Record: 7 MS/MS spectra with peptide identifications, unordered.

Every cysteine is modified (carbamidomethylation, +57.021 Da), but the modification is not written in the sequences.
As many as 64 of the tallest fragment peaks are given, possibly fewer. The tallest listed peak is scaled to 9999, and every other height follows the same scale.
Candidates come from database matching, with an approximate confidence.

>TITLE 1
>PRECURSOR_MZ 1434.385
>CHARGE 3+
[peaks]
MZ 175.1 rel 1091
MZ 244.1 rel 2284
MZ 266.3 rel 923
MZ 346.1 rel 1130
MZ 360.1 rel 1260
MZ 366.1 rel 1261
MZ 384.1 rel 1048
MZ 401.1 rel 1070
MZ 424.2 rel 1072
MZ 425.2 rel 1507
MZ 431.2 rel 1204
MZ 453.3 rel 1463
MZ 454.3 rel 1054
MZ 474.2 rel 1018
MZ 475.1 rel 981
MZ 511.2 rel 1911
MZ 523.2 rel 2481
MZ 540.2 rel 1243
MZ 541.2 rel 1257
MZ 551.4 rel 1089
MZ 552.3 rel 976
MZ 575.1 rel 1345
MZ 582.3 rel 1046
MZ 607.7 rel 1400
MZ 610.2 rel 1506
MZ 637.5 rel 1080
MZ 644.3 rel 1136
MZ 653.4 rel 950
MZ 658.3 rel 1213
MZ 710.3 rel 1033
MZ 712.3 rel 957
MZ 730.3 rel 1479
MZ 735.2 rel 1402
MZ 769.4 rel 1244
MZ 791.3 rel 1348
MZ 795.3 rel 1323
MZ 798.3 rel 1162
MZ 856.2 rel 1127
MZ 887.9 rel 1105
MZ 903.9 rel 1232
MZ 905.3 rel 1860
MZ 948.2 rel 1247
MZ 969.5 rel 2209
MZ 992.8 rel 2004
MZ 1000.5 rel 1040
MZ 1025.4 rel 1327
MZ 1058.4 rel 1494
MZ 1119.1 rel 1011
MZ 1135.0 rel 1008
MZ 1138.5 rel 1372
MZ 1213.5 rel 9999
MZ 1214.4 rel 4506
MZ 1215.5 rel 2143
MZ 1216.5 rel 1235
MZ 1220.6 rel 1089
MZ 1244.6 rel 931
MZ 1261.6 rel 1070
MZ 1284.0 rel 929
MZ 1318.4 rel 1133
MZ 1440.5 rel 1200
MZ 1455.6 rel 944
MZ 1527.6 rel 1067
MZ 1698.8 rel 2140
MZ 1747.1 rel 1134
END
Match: QDFTTTNPQQVDYVAVSPVQVVSVATSLIPFLEHDDANR 90%
Peaks accounted for: 175.1: y(1), 244.1: b(2), 360.1: y(3), 474.2: b(4)-H2O, 575.1: b(5)-H2O, 710.3: y(6)-NH3, 791.3: b(7)-NH3, 856.2: y(7), 905.3: b(8), 969.5: y(8), 1213.5: y(10), 1214.4: y(10) M+1, 1698.8: y(15)

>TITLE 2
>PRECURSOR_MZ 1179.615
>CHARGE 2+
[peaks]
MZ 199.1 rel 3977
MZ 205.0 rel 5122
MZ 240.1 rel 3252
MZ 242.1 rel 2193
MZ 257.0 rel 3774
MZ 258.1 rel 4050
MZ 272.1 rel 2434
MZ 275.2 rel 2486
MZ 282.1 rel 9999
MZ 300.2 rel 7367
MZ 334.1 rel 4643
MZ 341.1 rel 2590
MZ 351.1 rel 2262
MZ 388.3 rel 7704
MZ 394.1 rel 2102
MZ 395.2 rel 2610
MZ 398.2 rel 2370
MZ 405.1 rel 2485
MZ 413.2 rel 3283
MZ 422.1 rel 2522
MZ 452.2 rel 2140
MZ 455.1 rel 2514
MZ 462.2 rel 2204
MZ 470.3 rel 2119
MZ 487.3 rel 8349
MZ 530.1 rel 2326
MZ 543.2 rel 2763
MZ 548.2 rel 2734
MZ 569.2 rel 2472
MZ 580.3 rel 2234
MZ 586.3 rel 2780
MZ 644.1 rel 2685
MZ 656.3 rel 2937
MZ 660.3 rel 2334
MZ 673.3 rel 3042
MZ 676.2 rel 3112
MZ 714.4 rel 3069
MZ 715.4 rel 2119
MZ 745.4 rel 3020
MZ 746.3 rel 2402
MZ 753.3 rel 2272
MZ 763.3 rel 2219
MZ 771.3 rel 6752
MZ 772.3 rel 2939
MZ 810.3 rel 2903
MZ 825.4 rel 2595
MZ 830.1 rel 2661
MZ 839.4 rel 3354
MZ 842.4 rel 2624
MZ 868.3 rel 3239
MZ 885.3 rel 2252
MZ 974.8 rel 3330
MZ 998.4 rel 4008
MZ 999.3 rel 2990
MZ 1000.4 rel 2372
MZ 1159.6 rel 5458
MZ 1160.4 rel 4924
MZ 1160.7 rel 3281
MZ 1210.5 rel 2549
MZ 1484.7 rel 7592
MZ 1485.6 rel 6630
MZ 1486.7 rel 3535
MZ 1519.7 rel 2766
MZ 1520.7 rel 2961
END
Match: VVTIGM(+15.99)EQPDISTEQNIVIQK 99%
Peaks accounted for: 199.1: b(2), 258.1: y(2)-NH3, 272.1: a(3), 275.2: y(2), 282.1: b(3)-H2O, 300.2: b(3), 388.3: y(3), 395.2: b(4)-H2O, 413.2: b(4), 452.2: b(5)-H2O, 470.3: b(5), 487.3: y(4), 580.3: y(10)++, 714.4: y(6), 746.3: b(7), 842.4: y(7), 1159.6: y(10), 1160.4: y(10) M+1, 1484.7: y(13), 1485.6: y(13) M+1

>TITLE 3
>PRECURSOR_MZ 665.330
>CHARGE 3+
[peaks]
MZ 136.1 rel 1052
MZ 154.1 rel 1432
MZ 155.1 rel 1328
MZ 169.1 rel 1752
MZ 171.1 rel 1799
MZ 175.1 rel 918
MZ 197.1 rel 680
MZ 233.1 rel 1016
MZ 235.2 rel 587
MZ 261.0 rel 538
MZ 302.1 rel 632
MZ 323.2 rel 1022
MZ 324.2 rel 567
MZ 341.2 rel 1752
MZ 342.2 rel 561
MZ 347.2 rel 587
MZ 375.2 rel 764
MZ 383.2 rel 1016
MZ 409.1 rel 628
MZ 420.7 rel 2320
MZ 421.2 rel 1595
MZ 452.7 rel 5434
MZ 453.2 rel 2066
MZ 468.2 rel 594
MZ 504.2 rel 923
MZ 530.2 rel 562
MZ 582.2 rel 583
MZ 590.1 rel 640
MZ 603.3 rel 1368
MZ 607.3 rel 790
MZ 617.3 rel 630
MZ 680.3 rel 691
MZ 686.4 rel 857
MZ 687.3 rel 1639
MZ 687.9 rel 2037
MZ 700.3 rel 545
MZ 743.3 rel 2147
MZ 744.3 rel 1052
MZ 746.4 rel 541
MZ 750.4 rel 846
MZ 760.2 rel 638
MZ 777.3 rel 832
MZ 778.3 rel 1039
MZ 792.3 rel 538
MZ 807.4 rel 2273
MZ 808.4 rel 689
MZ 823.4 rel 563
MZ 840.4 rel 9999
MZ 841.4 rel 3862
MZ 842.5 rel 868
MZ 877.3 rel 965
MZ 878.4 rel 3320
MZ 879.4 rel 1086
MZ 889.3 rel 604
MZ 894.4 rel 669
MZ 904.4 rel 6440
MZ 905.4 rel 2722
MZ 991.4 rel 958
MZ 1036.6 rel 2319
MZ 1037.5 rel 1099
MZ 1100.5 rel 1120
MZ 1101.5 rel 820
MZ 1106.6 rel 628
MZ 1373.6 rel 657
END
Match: EMYNSLGVPVPGM(+15.99)VESIR 99%
Peaks accounted for: 136.1: imm. Y, 175.1: y(1), 233.1: a(2), 261.0: b(2), 302.1: y(5)++, 375.2: y(3), 452.7: y(8)++, 504.2: y(4), 603.3: y(5), 607.3: b(5)-H2O, 687.3: b(13)-H2O++, 750.4: y(6), 778.3: b(7)-NH3, 807.4: y(7), 808.4: y(7) M+1, 877.3: b(8)-NH3, 894.4: b(8), 904.4: y(8), 905.4: y(8) M+1, 991.4: b(9), 1100.5: y(10), 1101.5: y(10) M+1, 1373.6: b(13)-H2O

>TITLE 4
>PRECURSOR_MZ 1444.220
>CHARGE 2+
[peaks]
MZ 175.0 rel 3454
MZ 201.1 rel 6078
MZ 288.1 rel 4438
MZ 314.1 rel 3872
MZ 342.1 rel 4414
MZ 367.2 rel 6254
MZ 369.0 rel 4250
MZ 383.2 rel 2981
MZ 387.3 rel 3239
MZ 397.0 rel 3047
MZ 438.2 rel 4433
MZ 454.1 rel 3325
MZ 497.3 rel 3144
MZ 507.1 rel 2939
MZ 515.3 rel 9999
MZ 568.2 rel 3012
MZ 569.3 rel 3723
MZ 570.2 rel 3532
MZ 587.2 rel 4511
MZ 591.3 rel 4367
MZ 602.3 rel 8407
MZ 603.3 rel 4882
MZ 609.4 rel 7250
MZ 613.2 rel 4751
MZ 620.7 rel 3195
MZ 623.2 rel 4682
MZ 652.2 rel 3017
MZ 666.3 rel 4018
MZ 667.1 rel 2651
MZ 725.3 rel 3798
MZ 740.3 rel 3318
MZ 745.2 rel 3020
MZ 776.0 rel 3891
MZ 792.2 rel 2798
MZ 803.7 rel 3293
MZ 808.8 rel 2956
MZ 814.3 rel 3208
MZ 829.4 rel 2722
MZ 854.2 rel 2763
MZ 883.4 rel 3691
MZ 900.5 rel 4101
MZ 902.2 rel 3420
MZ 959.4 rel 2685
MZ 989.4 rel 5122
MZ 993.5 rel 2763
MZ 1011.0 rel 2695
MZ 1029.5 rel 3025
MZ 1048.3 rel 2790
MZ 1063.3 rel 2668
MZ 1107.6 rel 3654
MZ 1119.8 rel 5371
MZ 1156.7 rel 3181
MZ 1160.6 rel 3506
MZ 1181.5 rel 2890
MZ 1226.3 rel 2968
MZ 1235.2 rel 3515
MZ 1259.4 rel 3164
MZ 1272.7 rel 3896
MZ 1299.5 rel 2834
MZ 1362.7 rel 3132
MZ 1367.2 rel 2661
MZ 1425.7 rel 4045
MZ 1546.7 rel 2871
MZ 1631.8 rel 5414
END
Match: AELSNANLSGADLSSADLEEANLSGAVLR 90%
Peaks accounted for: 175.0: y(1), 201.1: b(2), 288.1: y(2), 314.1: b(3), 383.2: b(4)-H2O, 387.3: y(3), 497.3: y(5)-H2O or b(5)-H2O, 515.3: y(5), 568.2: b(6)-H2O, 602.3: y(6), 829.4: y(8), 883.4: b(9)-NH3, 900.5: y(9), 1029.5: y(10), 1631.8: y(16)

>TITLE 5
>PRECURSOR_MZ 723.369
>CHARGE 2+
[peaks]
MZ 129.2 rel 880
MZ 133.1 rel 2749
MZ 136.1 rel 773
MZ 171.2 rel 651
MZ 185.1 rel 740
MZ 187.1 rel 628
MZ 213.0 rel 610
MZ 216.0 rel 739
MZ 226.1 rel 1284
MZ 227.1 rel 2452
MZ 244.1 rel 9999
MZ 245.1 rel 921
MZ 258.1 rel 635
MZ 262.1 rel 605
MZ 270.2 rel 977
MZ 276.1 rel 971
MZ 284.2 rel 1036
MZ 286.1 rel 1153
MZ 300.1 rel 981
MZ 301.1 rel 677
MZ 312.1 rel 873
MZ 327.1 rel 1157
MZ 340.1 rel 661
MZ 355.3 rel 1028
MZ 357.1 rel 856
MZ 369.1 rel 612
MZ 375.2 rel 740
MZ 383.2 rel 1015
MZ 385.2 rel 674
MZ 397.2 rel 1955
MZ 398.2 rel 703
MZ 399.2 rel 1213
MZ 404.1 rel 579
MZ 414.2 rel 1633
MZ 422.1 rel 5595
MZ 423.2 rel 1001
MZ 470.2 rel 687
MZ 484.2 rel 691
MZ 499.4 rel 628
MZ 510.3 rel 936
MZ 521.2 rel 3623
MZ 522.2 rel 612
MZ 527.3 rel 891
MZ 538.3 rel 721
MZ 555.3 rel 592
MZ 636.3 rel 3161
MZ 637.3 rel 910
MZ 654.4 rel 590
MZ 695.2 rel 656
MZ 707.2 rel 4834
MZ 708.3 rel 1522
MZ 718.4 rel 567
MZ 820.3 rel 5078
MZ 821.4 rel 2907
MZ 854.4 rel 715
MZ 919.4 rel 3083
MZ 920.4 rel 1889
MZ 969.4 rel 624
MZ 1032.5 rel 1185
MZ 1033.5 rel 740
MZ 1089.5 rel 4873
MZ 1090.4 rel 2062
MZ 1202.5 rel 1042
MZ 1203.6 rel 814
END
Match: DQIGLVIADVCDK 99%
Peaks accounted for: 216.0: a(2), 226.1: b(2)-H2O, 227.1: b(2)-NH3, 244.1: b(2), 262.1: y(2), 340.1: b(3)-NH3, 357.1: b(3), 397.2: b(4)-NH3, 398.2: b(4)-NH3 M+1, 404.1: y(3)-H2O, 414.2: b(4), 422.1: y(3), 423.2: y(3) M+1, 499.4: a(5), 510.3: b(5)-NH3, 521.2: y(4), 522.2: y(4) M+1, 527.3: b(5), 636.3: y(5), 637.3: y(5) M+1, 707.2: y(6), 708.3: y(6) M+1, 820.3: y(7), 821.4: y(7) M+1, 919.4: y(8), 920.4: y(8) M+1, 1032.5: y(9), 1033.5: y(9) M+1, 1089.5: y(10), 1090.4: y(10) M+1, 1202.5: y(11), 1203.6: y(11) M+1

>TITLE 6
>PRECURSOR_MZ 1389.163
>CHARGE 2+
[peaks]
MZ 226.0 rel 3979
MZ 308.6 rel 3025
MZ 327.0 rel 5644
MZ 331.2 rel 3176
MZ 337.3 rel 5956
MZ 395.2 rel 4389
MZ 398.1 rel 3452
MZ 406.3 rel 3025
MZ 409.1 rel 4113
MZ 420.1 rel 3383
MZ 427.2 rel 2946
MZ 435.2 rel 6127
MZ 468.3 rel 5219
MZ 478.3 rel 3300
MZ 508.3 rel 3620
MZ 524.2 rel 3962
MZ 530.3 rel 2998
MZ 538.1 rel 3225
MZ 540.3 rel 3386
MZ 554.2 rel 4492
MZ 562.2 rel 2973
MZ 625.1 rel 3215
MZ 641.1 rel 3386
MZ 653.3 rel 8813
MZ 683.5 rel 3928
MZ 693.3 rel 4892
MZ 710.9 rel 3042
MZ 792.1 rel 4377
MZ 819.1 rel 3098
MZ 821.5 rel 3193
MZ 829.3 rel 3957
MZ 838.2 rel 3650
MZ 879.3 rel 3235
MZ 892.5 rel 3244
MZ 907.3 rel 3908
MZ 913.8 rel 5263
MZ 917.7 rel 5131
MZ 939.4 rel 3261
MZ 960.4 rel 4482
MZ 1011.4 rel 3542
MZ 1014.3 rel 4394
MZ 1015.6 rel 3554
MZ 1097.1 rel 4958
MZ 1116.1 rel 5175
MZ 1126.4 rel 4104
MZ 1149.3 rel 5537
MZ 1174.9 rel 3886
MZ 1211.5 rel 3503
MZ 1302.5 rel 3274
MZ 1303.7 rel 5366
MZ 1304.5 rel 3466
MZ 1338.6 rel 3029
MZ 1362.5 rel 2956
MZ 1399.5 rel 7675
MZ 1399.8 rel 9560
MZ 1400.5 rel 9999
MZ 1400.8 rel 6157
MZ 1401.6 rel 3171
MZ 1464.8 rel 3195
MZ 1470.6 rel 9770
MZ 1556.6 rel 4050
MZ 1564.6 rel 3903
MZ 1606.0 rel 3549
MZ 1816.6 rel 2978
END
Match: INPDNVYFTGWAPGPLSQEEAATGSR 90%
Peaks accounted for: 420.1: y(4), 554.2: b(5), 562.2: y(6), 653.3: b(6), 1302.5: y(13), 1399.8: y(14), 1470.6: y(15)

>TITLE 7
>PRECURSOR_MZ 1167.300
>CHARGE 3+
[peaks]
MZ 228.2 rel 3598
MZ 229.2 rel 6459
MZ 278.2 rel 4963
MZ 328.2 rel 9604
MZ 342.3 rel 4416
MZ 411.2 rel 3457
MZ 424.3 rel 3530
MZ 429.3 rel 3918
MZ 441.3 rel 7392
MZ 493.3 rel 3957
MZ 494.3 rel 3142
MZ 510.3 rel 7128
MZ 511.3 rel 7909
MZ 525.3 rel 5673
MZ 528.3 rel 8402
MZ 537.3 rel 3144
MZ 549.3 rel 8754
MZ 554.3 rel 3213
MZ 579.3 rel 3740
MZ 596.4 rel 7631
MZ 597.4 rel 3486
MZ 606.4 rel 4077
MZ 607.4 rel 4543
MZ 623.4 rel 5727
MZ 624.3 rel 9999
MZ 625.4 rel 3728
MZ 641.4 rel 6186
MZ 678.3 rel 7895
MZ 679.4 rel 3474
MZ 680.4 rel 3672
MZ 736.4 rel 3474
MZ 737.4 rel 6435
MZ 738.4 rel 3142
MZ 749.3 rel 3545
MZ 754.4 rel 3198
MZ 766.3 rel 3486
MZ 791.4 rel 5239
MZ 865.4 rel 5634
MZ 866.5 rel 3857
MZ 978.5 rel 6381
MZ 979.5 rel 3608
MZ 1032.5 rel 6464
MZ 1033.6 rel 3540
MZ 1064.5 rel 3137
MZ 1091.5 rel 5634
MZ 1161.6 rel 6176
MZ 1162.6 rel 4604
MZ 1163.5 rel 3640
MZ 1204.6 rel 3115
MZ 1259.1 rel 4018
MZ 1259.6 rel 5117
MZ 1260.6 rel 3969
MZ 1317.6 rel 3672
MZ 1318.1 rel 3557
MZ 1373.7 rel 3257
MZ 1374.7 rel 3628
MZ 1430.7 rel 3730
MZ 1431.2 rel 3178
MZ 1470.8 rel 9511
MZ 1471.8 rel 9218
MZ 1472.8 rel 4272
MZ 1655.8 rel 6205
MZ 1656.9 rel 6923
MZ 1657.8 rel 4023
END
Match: ISINNVLLVQNDGDVHIGQPLVEGALIEGTIMK 90%
Peaks accounted for: 278.2: y(2), 549.3: y(5), 641.4: b(6), 678.3: y(6), 679.4: y(6) M+1, 736.4: b(7)-H2O or y(14)++, 754.4: b(7), 791.4: y(7), 1032.5: y(10), 1033.6: y(10) M+1, 1064.5: b(20)++, 1161.6: y(11), 1162.6: y(11) M+1, 1260.6: y(12), 1317.6: y(25)++, 1373.7: y(13) or y(26)++, 1430.7: y(27)++, 1470.8: y(14), 1471.8: y(14) M+1, 1655.8: y(16), 1656.9: y(16) M+1

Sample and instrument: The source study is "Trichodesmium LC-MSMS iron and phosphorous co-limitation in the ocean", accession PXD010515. This sample is of Trichodesmium erythraeum IMS101 origin. Sample details: strain: IMS101. Digested with trypsin. Acquisition was done on Orbitrap Fusion. Fragment m/z values are accurate only to about 0.5.